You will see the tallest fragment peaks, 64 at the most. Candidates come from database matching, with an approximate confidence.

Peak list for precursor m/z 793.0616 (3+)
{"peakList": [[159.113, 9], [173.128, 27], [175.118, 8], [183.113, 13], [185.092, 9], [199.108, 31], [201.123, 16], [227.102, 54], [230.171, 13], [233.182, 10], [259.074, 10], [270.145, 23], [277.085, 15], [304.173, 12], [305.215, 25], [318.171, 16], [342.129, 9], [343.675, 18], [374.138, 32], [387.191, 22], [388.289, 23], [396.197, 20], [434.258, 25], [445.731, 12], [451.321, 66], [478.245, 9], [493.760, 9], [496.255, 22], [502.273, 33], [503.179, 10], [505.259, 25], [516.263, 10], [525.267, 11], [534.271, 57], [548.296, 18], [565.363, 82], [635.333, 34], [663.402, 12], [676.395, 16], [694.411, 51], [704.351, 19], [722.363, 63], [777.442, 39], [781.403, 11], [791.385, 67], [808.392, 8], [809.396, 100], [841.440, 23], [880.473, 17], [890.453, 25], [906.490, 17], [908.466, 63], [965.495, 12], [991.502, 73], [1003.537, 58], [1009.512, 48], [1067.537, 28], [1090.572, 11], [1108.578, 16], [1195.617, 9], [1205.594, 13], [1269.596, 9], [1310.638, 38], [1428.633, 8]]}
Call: (tmtpro)-ENSSSVTVSDPEM(ox)ENK(tmtpro)
Est. probability: 99%
Taxon: Homo sapiens
Assignments: 451.321 (y1) | 565.363 (y2) | 694.411 (y3) | 841.440 (y4) | 1067.537 (y6) | 534.271 (y6²⁺) | 1269.596 (y8) | 434.258 (b1) | 548.296 (b2) | 635.333 (b3) | 722.363 (b4) | 809.396 (b5) | 908.466 (b6) | 1009.512 (b7) | 1108.578 (b8) | 1195.617 (b9) | 1310.638 (b10) | 676.395 (y3-H2O) | 777.442 (y4-CH4SO) | 906.490 (y5-CH4SO) | 1003.537 (y6-CH4SO) | 502.273 (y6-CH4SO²⁺) | 525.267 (y6-H2O²⁺) | 1205.594 (y8-CH4SO) | 704.351 (b4-H2O) | 791.385 (b5-H2O) | 890.453 (b6-H2O) | 991.502 (b7-H2O) | 1090.572 (b8-H2O) | 781.403 (a5) | 880.473 (a6) | 173.128 (int VT-CO) | 183.113 (int VT-H2O) | 199.108 (int PE-CO) | 201.123 (int VT) | 227.102 (int PE) | 259.074 (int EM(ox)-H2O) | 277.085 (int EM(ox)) | 342.129 (int DPE) | 374.138 (int PEM(ox)) | 503.179 (int PEM(ox)E) | 305.215 (whole tag)

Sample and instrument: The origin of the sample is Homo sapiens. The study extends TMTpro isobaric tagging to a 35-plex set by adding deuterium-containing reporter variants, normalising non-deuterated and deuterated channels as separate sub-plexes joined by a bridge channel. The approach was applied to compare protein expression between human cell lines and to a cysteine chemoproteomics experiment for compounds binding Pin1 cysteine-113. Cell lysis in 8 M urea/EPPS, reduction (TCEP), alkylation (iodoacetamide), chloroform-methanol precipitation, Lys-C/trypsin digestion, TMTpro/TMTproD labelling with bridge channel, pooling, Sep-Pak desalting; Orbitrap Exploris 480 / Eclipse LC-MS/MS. Conditions of this sample: material: cells. Enzymatic digestion was performed using trypsin. Fragmentation was carried out by HCD.